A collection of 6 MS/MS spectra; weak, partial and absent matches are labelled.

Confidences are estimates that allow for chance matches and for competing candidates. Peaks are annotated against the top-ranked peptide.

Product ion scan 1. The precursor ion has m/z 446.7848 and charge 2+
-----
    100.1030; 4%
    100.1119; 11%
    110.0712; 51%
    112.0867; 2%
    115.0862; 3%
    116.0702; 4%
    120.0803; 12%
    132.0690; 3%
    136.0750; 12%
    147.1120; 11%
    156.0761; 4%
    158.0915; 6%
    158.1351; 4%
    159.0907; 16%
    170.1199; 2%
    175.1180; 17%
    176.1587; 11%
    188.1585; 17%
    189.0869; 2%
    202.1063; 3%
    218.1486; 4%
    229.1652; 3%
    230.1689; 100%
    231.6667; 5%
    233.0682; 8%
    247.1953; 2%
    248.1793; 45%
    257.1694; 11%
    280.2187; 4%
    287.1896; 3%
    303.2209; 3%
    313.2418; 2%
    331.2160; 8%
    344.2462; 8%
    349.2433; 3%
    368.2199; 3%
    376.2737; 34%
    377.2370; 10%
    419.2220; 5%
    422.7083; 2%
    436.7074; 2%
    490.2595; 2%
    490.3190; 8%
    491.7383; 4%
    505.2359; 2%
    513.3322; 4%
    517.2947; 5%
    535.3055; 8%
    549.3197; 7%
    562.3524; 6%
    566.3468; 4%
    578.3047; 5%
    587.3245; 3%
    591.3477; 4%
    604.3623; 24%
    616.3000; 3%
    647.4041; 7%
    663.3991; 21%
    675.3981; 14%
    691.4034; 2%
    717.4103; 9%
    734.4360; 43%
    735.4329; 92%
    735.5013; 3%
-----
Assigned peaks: none
Matches: unidentified

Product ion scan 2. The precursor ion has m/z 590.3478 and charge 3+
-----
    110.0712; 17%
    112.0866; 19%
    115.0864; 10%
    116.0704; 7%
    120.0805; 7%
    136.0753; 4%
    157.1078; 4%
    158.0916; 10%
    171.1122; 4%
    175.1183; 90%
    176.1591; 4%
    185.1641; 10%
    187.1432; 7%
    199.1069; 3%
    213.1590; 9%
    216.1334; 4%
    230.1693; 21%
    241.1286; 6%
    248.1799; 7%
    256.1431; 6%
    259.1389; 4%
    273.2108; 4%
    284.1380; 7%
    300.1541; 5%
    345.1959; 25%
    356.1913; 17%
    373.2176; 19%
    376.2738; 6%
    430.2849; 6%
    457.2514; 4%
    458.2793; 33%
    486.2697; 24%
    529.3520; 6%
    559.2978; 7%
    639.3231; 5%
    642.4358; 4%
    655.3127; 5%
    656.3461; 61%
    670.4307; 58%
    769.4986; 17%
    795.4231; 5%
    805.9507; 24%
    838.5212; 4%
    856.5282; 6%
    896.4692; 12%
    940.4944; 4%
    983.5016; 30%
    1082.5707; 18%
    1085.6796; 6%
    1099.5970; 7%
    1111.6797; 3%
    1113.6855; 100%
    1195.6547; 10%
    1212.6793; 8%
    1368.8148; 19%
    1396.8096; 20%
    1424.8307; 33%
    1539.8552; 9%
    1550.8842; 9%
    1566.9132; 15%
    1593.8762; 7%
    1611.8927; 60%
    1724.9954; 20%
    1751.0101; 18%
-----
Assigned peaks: none
Matches: unknown

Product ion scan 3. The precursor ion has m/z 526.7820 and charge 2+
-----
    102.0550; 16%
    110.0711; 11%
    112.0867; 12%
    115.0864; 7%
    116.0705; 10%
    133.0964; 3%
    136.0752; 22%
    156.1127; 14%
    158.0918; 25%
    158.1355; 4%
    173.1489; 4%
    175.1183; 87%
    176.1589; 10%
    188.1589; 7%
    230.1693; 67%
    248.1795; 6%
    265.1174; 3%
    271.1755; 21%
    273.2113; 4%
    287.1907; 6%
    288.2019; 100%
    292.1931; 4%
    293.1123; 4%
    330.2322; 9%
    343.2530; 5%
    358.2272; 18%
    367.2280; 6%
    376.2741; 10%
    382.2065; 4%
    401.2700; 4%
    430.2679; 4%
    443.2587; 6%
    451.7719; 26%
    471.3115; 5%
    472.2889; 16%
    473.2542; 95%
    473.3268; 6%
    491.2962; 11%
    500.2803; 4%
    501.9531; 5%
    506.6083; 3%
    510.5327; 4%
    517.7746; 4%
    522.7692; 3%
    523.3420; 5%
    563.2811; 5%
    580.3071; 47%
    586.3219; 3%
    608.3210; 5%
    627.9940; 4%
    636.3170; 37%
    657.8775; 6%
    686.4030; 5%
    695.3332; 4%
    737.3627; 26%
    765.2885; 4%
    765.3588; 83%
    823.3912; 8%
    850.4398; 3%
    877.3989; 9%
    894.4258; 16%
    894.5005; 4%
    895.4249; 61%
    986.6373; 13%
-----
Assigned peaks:
  175.1183 y1
  288.2019 y2
  580.3071 y4
  695.3332 y5
  287.1907 b1
  358.2272 b2
  473.2542 b3
  636.3170 b4
  765.3588 b5
  158.0918 y1-17
  271.1755 y2-17
  563.2811 y4-17
  330.2322 a2
  608.3210 a4
  737.3627 a5
  517.7746 precursor-18^2
  265.1174 internal-YE-28
  293.1123 internal-YE
  102.0550 immonium E
  112.0867 immonium R-17
  136.0752 immonium Y
  230.1693 cleaved tag
Matches: {"(tmt)-GADYELR": 0.85, "something unlisted": 0.15}

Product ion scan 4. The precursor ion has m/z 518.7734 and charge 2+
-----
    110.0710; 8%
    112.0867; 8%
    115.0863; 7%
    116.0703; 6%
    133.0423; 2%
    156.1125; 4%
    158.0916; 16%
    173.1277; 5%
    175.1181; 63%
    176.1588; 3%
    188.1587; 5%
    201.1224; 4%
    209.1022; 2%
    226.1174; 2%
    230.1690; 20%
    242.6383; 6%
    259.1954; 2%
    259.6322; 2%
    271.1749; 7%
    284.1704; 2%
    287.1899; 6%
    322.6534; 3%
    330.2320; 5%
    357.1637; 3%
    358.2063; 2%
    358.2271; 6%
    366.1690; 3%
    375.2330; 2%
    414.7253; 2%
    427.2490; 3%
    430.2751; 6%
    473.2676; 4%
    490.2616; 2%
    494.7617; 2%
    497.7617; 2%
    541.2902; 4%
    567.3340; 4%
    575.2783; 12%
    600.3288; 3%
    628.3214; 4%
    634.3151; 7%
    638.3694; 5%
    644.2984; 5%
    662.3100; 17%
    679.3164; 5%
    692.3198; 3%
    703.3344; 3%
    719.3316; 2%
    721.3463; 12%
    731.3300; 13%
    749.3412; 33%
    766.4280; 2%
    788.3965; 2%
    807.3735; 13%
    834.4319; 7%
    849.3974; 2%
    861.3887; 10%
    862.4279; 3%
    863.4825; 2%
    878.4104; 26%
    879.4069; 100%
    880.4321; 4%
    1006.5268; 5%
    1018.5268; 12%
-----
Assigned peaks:
  175.1181 y1
  375.2330 y3
  679.3164 y6
  287.1899 b1
  358.2271 b2
  575.2783 b4
  662.3100 b5
  749.3412 b6
  862.4279 b7
  158.0916 y1-17
  271.1749 y2-17
  358.2063 y3-17
  644.2984 b5-18
  731.3300 b6-18
  259.1954 a1
  330.2320 a2
  490.2616 a3
  634.3151 a5
  721.3463 a6
  834.4319 a7
  112.0867 immonium R-17
  133.0423 immonium C(cam)
  230.1690 cleaved tag
Matches: {"(tmt)-GAC(cam)GSSLR": 0.70, "something unlisted": 0.30}

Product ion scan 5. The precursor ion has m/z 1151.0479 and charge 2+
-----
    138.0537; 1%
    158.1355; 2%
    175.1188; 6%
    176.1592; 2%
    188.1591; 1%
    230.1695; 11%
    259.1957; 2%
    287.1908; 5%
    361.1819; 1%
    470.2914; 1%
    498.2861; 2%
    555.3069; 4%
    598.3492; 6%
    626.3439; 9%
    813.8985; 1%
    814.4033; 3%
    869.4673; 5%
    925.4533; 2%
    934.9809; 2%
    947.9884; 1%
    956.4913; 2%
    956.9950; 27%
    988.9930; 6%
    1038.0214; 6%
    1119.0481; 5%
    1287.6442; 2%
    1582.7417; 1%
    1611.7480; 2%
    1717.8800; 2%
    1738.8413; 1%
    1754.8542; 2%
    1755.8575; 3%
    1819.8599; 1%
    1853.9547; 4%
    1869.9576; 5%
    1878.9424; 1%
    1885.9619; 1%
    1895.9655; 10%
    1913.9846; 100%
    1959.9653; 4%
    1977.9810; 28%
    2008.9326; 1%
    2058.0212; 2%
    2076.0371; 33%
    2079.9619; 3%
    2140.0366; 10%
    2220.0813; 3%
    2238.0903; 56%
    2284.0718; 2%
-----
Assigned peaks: none
Matches: unassigned

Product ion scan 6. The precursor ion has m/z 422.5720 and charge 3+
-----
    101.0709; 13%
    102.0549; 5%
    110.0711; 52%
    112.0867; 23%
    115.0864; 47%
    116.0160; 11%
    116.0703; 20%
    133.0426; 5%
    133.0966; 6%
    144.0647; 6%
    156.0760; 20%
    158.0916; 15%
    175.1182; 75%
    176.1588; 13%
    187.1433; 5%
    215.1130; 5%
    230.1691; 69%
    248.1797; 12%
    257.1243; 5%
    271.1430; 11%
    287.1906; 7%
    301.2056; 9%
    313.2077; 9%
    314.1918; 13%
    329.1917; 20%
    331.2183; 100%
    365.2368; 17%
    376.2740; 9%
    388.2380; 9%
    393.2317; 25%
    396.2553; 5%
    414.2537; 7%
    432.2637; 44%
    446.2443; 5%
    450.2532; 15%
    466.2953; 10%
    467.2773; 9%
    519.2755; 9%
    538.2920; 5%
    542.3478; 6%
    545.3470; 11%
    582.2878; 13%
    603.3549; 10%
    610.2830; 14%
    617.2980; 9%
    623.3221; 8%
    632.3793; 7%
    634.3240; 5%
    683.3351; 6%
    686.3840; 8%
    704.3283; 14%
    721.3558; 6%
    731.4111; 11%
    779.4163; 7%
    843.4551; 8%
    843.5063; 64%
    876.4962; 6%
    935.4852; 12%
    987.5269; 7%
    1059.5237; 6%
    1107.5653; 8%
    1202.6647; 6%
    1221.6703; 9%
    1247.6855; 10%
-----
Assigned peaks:
  175.1182 y1
  446.2443 y3
  634.3240 y5
  721.3558 y6
  331.2183 b1
  432.2637 b2
  545.3470 b3
  632.3793 b4
  935.4852 b7
  158.0916 y1-17
  313.2077 y2-18
  314.1918 y2-17
  215.1130 y3-17^2
  617.2980 y5-17
  704.3283 y6-17
  414.2537 b2-18
  112.0867 immonium R-17
  230.1691 cleaved tag
Matches: {"(tmt)-TTISSTDRR": 0.95}

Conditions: Source species: Nematostella vectensis. Digestion: trypsin. Which instrument? Q Exactive.